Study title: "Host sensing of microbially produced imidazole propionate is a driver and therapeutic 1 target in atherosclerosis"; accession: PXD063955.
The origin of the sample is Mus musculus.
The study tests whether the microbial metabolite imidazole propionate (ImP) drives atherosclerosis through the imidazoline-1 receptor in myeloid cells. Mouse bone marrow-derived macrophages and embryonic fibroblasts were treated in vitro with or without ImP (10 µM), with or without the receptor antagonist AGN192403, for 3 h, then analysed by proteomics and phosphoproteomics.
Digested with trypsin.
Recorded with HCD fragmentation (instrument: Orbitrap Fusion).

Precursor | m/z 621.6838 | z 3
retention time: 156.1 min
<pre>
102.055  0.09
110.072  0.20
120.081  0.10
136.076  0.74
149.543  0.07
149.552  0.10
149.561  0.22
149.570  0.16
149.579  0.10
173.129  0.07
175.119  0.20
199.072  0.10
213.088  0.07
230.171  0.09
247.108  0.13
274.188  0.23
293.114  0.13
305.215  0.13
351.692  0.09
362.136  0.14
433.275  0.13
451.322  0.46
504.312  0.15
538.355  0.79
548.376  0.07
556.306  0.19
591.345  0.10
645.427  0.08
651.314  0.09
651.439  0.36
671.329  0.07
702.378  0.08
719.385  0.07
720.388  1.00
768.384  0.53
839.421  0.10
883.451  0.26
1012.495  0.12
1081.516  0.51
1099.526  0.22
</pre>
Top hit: [TMTpro]-QASEYESLISK[TMTpro]
Reliability: 0.99
Lower-ranked matches: nothing close
Monoisotopic mass: 1862.0282 Da
Observed mass: 1862.030 Da
Stretches of unproven order: none
Fragment ions:
102.06 Imm-E
136.08 Imm-Y
293.11 int. EY
305.22 tag ion
433.28 b1
451.32 y1
504.31 b2
538.36 y2
591.35 b3
651.44 y3
702.38 b4-H2O
720.39 b4
883.45 b5
1012.50 b6
1081.52 b7-H2O
1099.53 b7